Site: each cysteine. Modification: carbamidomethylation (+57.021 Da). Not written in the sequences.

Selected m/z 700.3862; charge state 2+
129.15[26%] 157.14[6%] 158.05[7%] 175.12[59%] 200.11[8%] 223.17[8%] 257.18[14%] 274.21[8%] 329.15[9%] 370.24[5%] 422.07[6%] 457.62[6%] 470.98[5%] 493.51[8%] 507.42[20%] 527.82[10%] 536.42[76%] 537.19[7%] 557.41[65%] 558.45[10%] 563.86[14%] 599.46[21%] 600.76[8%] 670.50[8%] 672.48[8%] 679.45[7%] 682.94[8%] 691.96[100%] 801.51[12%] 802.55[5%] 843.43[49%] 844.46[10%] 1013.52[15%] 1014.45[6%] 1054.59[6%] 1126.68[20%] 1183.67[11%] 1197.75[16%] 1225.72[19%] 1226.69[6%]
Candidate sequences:
* AKENREDVAIVR - 0.99
Mods: none; Chemical formula: C58H102N20O20; Monoisotopic mass: 1398.7579 Da; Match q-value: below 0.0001; Measured neutral mass: 1398.758 Da; Residues the ladder does not order: A1-K2, N4-R5, V8-A9
Fragment assignments: [(175.12, "y1"), (274.21, "y2"), (557.41, "y5"), (672.48, "y6"), (801.51, "y7"), (536.42, "y9(2+)"), (600.76, "y10(2+)"), (200.11, "b2"), (329.15, "b3"), (599.46, "b5"), (843.43, "b7"), (1013.52, "b9"), (507.42, "b9(2+)"), (1126.68, "b10"), (563.86, "b10(2+)"), (1225.72, "b11"), (157.14, "y1-18"), (158.05, "y1-17"), (257.18, "y2-17"), (370.24, "y3-17"), (1054.59, "y9-17"), (1183.67, "y10-17"), (1197.75, "a11"), (558.45, "y5 isotope"), (802.55, "y7 isotope"), (844.46, "b7 isotope"), (1014.45, "b9 isotope"), (1226.69, "b11 isotope")]

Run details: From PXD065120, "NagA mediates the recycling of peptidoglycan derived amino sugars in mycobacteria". The sample was prepared from Mycolicibacterium smegmatis. The proteins underwent trypsin digestion. MS instrument: Orbitrap Fusion. The fragment scans are low resolution (about ±0.5 m/z).